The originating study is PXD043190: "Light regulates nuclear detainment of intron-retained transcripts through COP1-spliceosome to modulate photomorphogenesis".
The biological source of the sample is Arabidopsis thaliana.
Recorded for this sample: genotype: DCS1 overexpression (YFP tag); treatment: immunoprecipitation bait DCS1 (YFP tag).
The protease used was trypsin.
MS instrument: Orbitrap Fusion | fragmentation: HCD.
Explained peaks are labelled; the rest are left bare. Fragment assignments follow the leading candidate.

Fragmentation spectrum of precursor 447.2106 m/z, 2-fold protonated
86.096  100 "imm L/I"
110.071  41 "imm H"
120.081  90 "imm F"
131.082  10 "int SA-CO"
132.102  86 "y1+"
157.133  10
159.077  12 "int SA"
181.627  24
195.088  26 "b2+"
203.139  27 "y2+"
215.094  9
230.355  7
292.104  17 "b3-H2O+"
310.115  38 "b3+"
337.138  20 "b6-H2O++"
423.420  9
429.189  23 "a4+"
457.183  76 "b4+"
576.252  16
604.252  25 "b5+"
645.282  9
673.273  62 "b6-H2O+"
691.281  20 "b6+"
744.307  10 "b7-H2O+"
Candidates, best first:
#1 HGDFFSAL | 99%
Theoretical neutral mass: 892.4079 Da
Explained intensity: 89%